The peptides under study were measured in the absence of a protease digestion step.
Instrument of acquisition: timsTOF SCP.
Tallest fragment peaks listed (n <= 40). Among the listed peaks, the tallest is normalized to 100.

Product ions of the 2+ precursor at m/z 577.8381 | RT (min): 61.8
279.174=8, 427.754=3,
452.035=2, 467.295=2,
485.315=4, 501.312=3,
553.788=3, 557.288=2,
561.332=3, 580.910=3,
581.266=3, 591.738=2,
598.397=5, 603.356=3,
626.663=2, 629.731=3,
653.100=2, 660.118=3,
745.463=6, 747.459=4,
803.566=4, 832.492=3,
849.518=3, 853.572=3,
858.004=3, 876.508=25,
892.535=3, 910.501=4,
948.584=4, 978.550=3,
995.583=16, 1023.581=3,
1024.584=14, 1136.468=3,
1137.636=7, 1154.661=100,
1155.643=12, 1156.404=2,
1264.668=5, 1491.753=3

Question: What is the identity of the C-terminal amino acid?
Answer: The residue is leucine or isoleucine (L/I).

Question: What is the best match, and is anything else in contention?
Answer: KLKDIFMFI
Reliability: 0.99

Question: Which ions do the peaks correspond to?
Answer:
ion	m/z
y_2	279.174
b_4-H2O	467.295
b_4	485.315
y_4	557.288
b_5	598.397
b_6	745.463
b_7	876.508
a_8	995.583
b_8	1023.581

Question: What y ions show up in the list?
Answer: y2 and y4.